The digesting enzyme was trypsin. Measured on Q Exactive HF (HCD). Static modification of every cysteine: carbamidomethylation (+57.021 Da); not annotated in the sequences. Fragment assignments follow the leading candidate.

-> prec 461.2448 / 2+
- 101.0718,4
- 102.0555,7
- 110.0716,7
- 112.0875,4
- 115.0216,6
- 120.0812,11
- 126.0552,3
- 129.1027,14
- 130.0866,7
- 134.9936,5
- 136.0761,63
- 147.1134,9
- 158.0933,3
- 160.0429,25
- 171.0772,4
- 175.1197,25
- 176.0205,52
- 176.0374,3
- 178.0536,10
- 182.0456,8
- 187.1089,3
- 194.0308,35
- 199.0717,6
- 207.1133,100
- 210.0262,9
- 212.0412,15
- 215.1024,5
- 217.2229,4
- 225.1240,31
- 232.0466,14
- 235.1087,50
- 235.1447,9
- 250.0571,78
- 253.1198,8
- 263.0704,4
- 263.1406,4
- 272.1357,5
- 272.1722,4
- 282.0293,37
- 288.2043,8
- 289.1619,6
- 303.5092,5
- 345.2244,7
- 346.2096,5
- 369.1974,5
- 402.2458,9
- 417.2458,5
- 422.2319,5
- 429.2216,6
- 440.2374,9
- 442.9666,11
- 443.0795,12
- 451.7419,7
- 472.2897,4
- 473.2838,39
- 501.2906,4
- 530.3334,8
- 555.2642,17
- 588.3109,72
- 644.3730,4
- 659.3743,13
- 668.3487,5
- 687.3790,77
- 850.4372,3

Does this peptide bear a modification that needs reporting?
None to report.

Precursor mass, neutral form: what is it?
920.475 Da, found by subtracting 1.00728 from the m/z and multiplying the difference by 2.

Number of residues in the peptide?
8 residues.

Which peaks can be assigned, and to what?
175.1197 is y1; 289.1619 is y2; 402.2458 is y3; 473.2838 is y4; 588.3109 is y5; 687.3790 is y6; 850.4372 is y7; 235.1087 is b2; 158.0933 is y1-17; 272.1357 is y2-17; 207.1133 is a2; 187.1089 is int VD-28; 215.1024 is int VD; 235.1447 is int YV-28; 263.1406 is int YV; 112.0875 is imm. R-17; 136.0761 is imm. Y

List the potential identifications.
AYVDALNR (prob. 99%)

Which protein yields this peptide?
2-isopropylmalate synthase (leuA, A0ABT6TLH5, Cohnella hashimotonis), residues 490 to 497.

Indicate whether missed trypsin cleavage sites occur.
None.

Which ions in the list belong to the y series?
y1, y2, y3, y4, y5, y6 and y7.

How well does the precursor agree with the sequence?
Theory gives m/z 461.2431; the error is then +3.8 ppm.